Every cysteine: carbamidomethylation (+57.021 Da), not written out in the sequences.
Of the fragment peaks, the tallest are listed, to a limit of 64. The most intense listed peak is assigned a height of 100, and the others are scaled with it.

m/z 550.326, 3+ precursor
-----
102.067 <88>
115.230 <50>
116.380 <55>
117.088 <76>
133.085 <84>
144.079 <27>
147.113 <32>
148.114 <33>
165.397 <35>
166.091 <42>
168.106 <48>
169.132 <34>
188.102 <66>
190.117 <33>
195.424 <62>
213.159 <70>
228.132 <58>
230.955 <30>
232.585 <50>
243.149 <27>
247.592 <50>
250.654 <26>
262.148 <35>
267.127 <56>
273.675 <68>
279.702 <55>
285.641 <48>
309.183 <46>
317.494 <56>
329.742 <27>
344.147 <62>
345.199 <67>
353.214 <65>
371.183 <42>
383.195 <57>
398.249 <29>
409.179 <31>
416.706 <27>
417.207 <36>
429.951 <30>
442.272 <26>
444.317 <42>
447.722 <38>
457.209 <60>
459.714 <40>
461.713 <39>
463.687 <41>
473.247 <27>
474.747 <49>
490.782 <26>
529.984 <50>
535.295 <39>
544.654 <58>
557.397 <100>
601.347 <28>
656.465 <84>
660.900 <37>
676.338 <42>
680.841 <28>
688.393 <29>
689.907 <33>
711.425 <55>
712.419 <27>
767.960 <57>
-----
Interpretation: [Carbamyl]-ALTGHLEEVVLALLK
Posterior probability: 85%
Other possibilities: none found
PTMs: carbamylation on the N-terminus
Monoisotopic mass: 1647.9560 Da
Intensity explained: 21%
Backbone bonds with an ion: 9 of 14
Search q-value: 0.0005
Taxon: Homo sapiens
Order taken from the database: G4-E7, A12-L14
Fragment annotation: 147.113 y1, 228.132 b2, 383.195 b7++, 444.317 y4, 447.722 b8++, 544.654 precursor-NH3+++, 557.397 y5, 656.465 y6, 660.900 y12++, 711.425 y13++, 767.960 y14++

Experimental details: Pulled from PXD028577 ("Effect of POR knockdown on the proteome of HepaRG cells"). Sample origin: Homo sapiens. Sample details: strain: HepaRG; material: differentiated HepaRG cells. Digestion protease: trypsin. The experiment used 6550 iFunnel Q-TOF LC/MS as its mass spectrometer.